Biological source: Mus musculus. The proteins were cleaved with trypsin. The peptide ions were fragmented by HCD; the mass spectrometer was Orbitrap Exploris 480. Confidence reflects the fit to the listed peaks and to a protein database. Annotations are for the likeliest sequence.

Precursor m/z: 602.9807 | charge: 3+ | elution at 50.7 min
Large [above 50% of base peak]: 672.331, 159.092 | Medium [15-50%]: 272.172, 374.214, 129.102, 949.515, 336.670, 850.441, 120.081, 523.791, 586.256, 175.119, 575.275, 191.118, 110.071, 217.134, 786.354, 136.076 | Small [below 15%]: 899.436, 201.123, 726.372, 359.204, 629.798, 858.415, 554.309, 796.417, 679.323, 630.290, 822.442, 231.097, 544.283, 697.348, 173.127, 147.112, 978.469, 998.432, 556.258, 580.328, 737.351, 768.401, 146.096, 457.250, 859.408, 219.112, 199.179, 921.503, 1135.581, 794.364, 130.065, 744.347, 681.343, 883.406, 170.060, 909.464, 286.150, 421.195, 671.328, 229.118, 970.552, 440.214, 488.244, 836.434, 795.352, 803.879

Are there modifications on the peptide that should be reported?
No modifications to list.

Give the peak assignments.
  175.119 y1 +R
  359.204 y3 +PS
  488.244 y4 +E
  575.275 y5 +S
  672.331 y6 +P
  336.670 y6++
  858.415 y7 +W
  201.123 b2 +LS
  737.351 b7
  850.441 b8 +L
  949.515 b9 +V
  1135.581 b10 +W
  421.195 y7-NH3++
  681.343 y12-H2O++
  173.127 a2
  822.442 a8
  110.071 imm(H)
  159.092 imm(W)

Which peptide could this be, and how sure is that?
* LSVQHDGLVWPSEPSR (0.90)

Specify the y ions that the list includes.
y1, y3, y4, y5, y6 and y7.